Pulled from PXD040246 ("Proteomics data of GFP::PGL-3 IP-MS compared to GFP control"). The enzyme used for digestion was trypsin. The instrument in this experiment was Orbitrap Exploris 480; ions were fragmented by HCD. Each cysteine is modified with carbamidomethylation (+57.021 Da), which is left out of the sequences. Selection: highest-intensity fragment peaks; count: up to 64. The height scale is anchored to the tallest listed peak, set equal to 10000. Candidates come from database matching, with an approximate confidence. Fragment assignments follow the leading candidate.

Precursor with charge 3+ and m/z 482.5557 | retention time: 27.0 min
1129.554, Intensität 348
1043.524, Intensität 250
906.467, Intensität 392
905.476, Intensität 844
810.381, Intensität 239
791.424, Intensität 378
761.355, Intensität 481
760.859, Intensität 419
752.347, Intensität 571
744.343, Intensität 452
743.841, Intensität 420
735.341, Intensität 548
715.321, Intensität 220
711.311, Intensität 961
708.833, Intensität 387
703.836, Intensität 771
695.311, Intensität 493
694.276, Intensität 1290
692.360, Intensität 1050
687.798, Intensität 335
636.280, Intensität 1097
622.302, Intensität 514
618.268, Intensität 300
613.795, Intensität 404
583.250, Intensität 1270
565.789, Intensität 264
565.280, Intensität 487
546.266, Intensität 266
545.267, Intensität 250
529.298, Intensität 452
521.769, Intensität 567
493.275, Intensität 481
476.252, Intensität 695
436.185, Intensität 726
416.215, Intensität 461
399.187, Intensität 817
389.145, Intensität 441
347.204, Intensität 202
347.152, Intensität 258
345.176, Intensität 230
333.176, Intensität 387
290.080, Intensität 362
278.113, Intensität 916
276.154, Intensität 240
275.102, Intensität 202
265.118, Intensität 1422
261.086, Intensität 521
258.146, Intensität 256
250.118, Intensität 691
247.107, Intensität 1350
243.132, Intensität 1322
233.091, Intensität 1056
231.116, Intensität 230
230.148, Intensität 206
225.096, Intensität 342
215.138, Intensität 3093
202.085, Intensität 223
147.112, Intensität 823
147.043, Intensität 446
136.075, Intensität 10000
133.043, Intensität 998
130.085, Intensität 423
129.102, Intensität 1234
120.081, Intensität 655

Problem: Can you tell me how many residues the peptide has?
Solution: It has 11 residues.

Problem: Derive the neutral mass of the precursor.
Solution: 1444.645 Da. Working: subtract the proton mass 1.00728 from the m/z, then multiply by 3.

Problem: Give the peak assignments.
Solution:
immonium F: 120.081
y1-H2O: 129.102
y1-NH3: 130.085
immonium C(cam): 133.043
y1: 147.112
y2-H2O: 258.146
y2: 276.154
y5-H2O++: 347.152
b3: 347.204
internal ECV: 389.145
y3: 436.185
b4: 476.252
y4: 583.250
b5-H2O: 618.268
b5: 636.280
y5-NH3: 694.276
y5: 711.311
b6: 735.341
y6: 810.381

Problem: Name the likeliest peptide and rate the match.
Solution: KFAECVQFCEK
Match probability: 99%